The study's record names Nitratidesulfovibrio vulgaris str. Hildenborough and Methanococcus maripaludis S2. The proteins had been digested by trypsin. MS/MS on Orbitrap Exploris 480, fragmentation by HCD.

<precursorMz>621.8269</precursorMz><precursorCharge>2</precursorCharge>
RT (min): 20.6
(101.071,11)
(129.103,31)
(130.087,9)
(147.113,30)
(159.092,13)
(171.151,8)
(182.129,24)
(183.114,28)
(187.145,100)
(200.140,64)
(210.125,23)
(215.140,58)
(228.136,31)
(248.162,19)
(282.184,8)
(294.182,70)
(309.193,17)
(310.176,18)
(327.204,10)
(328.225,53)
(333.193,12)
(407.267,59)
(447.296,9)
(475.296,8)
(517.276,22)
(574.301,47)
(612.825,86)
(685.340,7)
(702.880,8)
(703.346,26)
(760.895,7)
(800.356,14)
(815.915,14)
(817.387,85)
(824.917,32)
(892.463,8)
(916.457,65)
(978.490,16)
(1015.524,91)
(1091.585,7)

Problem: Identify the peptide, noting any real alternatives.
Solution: QVVVNEGPSWK 0.90

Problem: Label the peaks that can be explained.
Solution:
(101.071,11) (a1)
(129.103,31) (y1-H2O)
(130.087,9) (y1-NH3)
(147.113,30) (y1)
(159.092,13) (imm. W)
(171.151,8) (unknown)
(182.129,24) (unknown)
(183.114,28) (unknown)
(187.145,100) (unknown)
(200.140,64) (a2)
(210.125,23) (b2-H2O)
(215.140,58) (unknown)
(228.136,31) (b2)
(248.162,19) (unknown)
(282.184,8) (unknown)
(294.182,70) (unknown)
(309.193,17) (b3-H2O)
(310.176,18) (b3-NH3)
(327.204,10) (b3)
(328.225,53) (unknown)
(333.193,12) (y2)
(407.267,59) (unknown)
(447.296,9) (unknown)
(475.296,8) (unknown)
(517.276,22) (y4)
(574.301,47) (y5)
(612.825,86) (parent-H2O^2+)
(685.340,7) (y6-H2O)
(702.880,8) (unknown)
(703.346,26) (y6)
(760.895,7) (unknown)
(800.356,14) (y7-NH3)
(815.915,14) (unknown)
(817.387,85) (y7)
(824.917,32) (unknown)
(892.463,8) (b9-H2O)
(916.457,65) (y8)
(978.490,16) (unknown)
(1015.524,91) (y9)
(1091.585,7) (unknown)

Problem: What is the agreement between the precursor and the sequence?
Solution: Against the calculated m/z of 621.8275, the error is -1.0 ppm.

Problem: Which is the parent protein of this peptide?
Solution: Large ribosomal subunit protein uL22 (rplV, Q72CH5, Nitratidesulfovibrio vulgaris), residues 73 to 83.

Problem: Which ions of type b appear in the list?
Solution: b2 and b3.